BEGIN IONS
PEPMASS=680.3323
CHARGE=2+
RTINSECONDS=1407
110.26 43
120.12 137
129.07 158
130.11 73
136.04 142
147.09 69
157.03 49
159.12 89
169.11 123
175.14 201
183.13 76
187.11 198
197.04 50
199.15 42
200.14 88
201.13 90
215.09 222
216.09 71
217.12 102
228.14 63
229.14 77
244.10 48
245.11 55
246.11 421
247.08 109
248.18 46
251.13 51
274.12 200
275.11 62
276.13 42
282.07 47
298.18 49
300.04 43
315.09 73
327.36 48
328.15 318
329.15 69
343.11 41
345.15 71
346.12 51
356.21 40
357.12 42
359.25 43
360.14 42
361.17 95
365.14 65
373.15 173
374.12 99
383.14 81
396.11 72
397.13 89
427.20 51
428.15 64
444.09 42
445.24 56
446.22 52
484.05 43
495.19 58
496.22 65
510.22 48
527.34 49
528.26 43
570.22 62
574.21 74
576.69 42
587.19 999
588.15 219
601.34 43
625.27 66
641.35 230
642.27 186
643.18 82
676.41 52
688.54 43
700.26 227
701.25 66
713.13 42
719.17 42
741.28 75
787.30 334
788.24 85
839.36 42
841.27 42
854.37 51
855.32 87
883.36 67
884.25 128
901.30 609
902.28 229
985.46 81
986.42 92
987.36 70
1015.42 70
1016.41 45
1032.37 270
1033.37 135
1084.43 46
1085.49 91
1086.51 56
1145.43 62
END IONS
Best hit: VDLMNSLPEADR
ID confidence: probable, 95%
Elemental formula: C56H94N16O21S
Mass error: +0.0 ppm
Cleavages seen: 8 of 11
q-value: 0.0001
Order not shown by the fragments: V1-D2, P8-E9, A10-D11
Assigned peaks:
y1	175.14
y3	361.17
y5	587.19
y6	700.26
y7	787.30
y8	901.30
y9	1032.37
y10	1145.43
b2	215.09
b3	328.15
y1-H2O	157.03
y3-H2O	343.11
y5-NH3	570.22
y8-H2O	883.36
y8-NH3	884.25
y9-NH3	1015.42
b2-H2O	197.04
a2	187.11
a3	300.04
y5 M+1	588.15
y6 M+1	701.25
y7 M+1	788.24
y8 M+1	902.28
y9-NH3 M+1	1016.41
y9 M+1	1033.37

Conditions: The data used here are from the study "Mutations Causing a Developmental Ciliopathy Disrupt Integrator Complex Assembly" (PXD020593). The study covers Drosophila melanogaster and Homo sapiens. Sample conditions: strain: S2. The proteins had been digested by trypsin. Tandem mass spectra were obtained on Orbitrap Fusion. Expect fragment mass errors of up to 0.5 m/z.